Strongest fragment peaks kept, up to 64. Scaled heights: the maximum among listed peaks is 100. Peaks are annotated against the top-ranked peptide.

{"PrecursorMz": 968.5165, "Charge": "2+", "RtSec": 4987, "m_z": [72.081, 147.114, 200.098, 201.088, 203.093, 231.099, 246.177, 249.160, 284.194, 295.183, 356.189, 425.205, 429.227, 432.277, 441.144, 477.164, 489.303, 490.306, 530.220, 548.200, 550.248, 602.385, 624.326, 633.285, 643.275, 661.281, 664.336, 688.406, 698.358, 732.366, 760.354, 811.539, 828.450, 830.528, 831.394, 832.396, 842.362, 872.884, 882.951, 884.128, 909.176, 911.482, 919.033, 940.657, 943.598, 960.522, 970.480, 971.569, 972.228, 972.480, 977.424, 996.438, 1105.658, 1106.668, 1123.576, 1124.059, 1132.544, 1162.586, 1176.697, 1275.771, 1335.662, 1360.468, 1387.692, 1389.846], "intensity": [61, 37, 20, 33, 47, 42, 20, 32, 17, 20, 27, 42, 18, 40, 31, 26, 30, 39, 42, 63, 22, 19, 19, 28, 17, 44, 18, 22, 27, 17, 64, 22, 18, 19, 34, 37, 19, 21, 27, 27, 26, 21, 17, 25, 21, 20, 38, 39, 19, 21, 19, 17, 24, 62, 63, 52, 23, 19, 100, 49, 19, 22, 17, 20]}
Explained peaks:
1176.697  y11
760.354  b7
548.200  b5
72.081  immonium V
1275.771  y12
661.281  b6
231.099  b2
432.277  y4
147.114  y1
831.394  b8
489.303  y5
477.164  b4
1105.658  y10
602.385  y6
284.194  internal ALV
643.275  b6-H2O
Candidate peptides:
1) TEMDALVAYLQVLGTAIK, probability 99%
Mass error: -10.5 ppm
Matched intensity: 34%
Bonds covered: 10 of 17
Organism: Pseudomonas putida
Measured neutral mass: 1935.018 Da

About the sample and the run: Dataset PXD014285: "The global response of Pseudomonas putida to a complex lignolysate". The sample under study is from Pseudomonas putida KT2440. Sample details: strain: KT2440; material: cell pellet; time: 10 hours. Proteins were cut into peptides with trypsin. Instrument of acquisition: 6550 iFunnel Q-TOF LC/MS.